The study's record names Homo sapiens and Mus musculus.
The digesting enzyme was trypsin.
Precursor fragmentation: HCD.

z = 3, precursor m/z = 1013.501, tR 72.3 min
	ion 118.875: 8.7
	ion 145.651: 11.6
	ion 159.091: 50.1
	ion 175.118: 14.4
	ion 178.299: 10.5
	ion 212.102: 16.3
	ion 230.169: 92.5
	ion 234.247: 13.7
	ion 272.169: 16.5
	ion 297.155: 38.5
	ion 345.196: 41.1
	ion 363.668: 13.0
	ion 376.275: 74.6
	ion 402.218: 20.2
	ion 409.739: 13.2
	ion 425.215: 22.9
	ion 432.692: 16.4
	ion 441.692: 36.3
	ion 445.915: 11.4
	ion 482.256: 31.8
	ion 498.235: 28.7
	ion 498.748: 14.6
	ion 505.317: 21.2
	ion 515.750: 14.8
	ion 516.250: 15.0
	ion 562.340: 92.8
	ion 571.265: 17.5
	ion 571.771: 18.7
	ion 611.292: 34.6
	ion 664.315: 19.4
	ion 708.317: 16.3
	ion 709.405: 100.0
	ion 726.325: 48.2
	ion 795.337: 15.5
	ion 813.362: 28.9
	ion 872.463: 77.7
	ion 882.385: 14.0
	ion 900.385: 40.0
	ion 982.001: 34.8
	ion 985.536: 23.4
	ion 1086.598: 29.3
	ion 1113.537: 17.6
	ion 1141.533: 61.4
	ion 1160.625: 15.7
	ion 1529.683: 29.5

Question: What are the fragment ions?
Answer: 376.275 -> y1, 505.317 -> y2, 562.340 -> y3, 709.405 -> y4, 872.463 -> y5, 1086.598 -> y7, 345.196 -> b1, 482.256 -> b2, 611.292 -> b3, 726.325 -> b4, 363.668 -> b4^2, 813.362 -> b5, 900.385 -> b6, 1141.533 -> b8, 571.265 -> b8^2, 664.315 -> b9^2, 708.317 -> b4-18, 795.337 -> b5-18, 882.385 -> b6-18, 441.692 -> b6-18^2, 498.235 -> b7-18^2, 1113.537 -> a8, 212.102 -> int(NP), 297.155 -> int(PAQ), 425.215 -> int(PAQQ), 159.091 -> imm. W, 230.169 -> tag ion, 571.771 -> b8^2 iso1

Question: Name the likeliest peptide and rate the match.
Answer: [TMT6plex]-DHEDSSLQWSNPAQQTLYFGEK[TMT6plex]
Certainty: very high, 99%

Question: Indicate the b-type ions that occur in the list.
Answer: b1, b2, b3, b4, b5, b6, b8 and b9.

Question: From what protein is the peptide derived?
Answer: Cell adhesion molecule 3 (CADM3, Q8N126, Homo sapiens), residues 54 to 75 (not unique: other genes encoding it, 1).